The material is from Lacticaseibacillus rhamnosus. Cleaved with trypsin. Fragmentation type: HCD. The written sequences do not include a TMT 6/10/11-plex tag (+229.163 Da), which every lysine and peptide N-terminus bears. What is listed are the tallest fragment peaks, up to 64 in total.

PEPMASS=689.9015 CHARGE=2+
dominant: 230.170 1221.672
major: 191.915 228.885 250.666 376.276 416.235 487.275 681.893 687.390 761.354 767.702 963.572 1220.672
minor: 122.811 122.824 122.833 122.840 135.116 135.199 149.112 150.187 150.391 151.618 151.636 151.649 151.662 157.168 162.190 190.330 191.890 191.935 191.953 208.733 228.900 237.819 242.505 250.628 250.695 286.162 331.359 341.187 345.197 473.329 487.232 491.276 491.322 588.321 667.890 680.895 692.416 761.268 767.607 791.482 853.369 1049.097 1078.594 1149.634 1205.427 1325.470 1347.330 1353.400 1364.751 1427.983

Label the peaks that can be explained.
y1 (376.28), y4 (692.42), y5 (791.48), y7 (963.57), y8 (1078.59), b2 (416.24), b4 (588.32), b5 (687.39), parent-H2O(2+) (680.90), whole tag (230.17)

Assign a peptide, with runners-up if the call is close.
ADTAVTTNK
Confidence in the match: very high